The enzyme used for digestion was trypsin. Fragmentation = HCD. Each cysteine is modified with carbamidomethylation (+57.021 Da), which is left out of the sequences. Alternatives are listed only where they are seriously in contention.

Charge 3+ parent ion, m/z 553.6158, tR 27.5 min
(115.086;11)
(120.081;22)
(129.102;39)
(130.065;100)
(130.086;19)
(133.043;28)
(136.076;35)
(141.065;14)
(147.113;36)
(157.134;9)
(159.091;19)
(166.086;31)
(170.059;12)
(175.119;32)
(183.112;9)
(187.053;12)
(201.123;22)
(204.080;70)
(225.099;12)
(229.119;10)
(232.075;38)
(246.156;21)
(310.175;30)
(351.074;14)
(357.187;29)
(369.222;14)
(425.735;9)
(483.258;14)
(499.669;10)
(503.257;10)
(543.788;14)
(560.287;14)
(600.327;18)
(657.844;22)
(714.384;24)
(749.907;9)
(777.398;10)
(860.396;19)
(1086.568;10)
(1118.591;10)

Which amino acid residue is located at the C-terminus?
Lysine, K.

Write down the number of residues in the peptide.
Number of residues: 14.

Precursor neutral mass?
The m/z less the proton mass (1.00728), all multiplied by 3, is 1657.826 Da.

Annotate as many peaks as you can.
y1 +K at 147.113; y2 +Y at 310.175; y9 at 1086.568; y9(2+) at 543.788; y10(2+) +I at 600.327; y11(2+) +D at 657.844; y12(2+) +L at 714.384; y13(2+) +A at 749.907; b2 +CA at 232.075; y1-H2O at 129.102; y1-NH3 at 130.086; a1 at 133.043; a2 at 204.080; imm Y at 136.076

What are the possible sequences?
CALDISGRPHLEYK
Match probability: 0.99

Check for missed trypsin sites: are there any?
None.

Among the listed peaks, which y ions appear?
y1, y2, y9, y10, y11, y12 and y13.

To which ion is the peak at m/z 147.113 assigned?
m/z 147.113: y1, the last residue (K), charge 1+.

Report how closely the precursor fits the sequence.
From the calculated m/z, 553.6155, an error of +0.6 ppm follows.